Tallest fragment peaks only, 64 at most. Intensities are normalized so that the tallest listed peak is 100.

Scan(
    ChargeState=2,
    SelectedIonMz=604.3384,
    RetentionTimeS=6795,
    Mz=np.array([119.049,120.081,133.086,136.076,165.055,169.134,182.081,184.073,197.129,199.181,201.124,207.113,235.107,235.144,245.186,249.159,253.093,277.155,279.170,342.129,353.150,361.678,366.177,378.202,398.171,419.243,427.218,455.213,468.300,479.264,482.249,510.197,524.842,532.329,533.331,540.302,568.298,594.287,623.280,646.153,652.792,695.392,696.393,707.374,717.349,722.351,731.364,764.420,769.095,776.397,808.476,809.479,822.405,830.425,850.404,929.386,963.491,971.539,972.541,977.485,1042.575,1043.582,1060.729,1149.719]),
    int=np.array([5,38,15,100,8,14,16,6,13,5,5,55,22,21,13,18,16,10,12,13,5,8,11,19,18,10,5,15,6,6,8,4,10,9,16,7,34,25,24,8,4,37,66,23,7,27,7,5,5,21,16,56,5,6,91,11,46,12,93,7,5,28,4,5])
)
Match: NHEELVQLLL [almost certain, 99%]
Formula: C54H90N14O17
Calculated monoisotopic mass: 1206.6608 Da
Precursor error: +1.2 ppm
Backbone bonds with an ion: 5 of 9
Protein: Fibronectin type 3 and ankyrin repeat domains protein 1 (FANK1, Q8TC84)
Taxon: Homo sapiens
Order not shown by the fragments: N1-E4
Identified fragments: b7 = 850.404, b8 = 963.491, b6 = 722.351, b5 = 623.280, y2 = 245.186, b6^2 = 361.678, b8^2 = 482.249, b4 = 510.197
Probable co-eluting peptide: YAYLYIRML, 2+, precursor 603.32. Ions: b2 = 235.107, b3 = 398.171, y3 = 419.243, y4 = 532.329, y5 = 695.392, y6 = 808.476, y7 = 971.539, y8 = 1042.575

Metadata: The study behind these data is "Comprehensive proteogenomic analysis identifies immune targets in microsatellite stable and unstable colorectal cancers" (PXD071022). Sampled organism(s): Homo sapiens. The sample: material: primary tumor tissue (colon); clinical group: colorectal adenocarcinoma; extract: HLA class I peptides (W6/32 immunoprecipitation). Digestion enzyme: none used. Mass spectrometer: Orbitrap Ascend.